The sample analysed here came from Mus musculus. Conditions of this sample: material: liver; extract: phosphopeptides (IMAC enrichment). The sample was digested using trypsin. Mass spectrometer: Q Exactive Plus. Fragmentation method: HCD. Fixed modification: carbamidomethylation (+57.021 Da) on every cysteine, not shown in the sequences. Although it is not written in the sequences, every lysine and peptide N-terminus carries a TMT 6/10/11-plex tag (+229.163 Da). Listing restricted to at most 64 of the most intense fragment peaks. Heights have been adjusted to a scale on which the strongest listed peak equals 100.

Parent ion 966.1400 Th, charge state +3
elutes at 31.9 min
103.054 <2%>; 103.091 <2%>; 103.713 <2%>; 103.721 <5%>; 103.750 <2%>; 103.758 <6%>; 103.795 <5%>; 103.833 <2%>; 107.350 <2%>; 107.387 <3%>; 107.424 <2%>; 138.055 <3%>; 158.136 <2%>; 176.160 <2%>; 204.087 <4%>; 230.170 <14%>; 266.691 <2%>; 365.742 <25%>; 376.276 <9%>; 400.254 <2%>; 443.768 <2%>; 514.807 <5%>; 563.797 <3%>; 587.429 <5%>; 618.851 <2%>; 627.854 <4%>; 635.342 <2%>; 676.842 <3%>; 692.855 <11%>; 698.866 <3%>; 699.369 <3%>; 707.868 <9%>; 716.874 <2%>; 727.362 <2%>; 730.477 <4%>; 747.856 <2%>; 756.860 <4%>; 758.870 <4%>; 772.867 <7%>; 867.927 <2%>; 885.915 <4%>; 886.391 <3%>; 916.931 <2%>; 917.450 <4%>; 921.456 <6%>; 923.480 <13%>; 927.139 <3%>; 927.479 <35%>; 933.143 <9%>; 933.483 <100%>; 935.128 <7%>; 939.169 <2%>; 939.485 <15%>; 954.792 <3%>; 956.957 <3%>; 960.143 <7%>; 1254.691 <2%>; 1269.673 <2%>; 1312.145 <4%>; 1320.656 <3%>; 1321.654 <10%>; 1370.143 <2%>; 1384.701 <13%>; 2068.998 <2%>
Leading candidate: KSYESSEDCPEAASS(ph)PTRK, 0.98
Mods: phosphorylation on S15
Formula: C110[13C]12H198N28[15N]3O45PS
Calculated monoisotopic mass: 2895.3930 Da
Cleavages seen: 9 of 18
Species: Mus musculus
Residues the ladder does not order: S2-E7, P10-E11, S14-S15, P16-T17
Assigned peaks:
mz,ion
376.276,y1
266.691,y2^2
730.477,y4
365.742,y4^2
563.797,y8^2
676.842,y10^2
756.860,y11^2
587.429,b1
1269.673,b7
635.342,b7^2
1384.701,b8
692.855,b8^2
772.867,b9^2
885.915,b11^2
956.957,b13^2
400.254,y5-H3PO4^2
443.768,y6-H3PO4^2
514.807,y8-H3PO4^2
1254.691,y10-H3PO4
627.854,y10-H3PO4^2
707.868,y11-H3PO4^2
747.856,y11-H2O^2
916.931,y15-H3PO4^2
933.483,p-H3PO4^3
960.143,p-H2O^3
230.170,intact tag